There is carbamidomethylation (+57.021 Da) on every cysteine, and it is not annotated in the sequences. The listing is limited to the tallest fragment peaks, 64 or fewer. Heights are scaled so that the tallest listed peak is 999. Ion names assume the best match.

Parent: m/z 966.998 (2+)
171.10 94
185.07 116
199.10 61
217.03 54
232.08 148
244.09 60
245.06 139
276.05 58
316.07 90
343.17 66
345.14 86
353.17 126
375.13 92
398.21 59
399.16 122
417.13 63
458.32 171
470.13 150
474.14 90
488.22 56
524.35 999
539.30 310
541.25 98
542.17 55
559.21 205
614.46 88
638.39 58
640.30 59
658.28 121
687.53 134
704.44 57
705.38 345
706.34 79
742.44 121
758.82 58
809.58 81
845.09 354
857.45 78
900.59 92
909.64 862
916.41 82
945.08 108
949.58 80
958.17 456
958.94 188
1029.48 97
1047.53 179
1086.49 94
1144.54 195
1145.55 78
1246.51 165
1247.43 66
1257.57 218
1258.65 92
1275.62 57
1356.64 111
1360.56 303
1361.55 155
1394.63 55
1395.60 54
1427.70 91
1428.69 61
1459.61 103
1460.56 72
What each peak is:
* 185.07 = y1 +R[Label:13C(6)15N(4)]
* 539.30 = y5
* 705.38 = y6 +R[Label:13C(6)15N(4)]
* 1047.53 = y9 +LND
* 524.35 = y9^2
* 1275.62 = y11 +ID
* 638.39 = y11^2
* 758.82 = y14^2 +AAV
* 809.58 = y15^2 +T
* 845.09 = y16^2 +A
* 909.64 = y17^2 +E
* 245.06 = b2 +DE
* 316.07 = b3 +A
* 417.13 = b4 +T
* 488.22 = b5 +A
* 559.21 = b6 +A
* 658.28 = b7 +V
* 1394.63 = b13
* 916.41 = y8-H2O
* 1029.48 = y9-H2O
* 1144.54 = y10-H2O
* 1257.57 = y11-H2O
* 1356.64 = y12-H2O
* 1427.70 = y13-H2O
* 900.59 = y17-H2O^2
* 399.16 = b4-H2O
* 470.13 = b5-H2O
* 541.25 = b6-H2O
* 640.30 = b7-H2O
* 217.03 = a2
* 958.17 = precursor-H2O^2
* 706.34 = y6 isotope
* 1395.60 = b13 isotope
Likeliest peptide: DEATAAVIDLNDR[Label:13C(6)15N(4)]PIGSR[Label:13C(6)15N(4)], confident, 99%
Mods: a heavy SILAC label on R13 and a heavy SILAC label on R18
Theoretical neutral mass: 1931.9816 Da
Intensity explained: 66%
Bond coverage: 11 of 17
Source protein: RNA-binding protein 12 (RBM12, Q9NTZ6)
Taxon: Homo sapiens
Observed mass: 1931.981 Da

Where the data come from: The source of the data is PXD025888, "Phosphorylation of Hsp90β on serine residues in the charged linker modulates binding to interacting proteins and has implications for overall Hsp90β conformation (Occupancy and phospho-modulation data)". The sample was obtained from Homo sapiens. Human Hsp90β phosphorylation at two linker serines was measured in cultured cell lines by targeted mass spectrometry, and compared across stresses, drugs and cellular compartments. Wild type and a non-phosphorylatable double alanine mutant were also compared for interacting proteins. The experiment used Orbitrap Fusion as its mass spectrometer. Expect fragment mass errors of up to 0.5 m/z.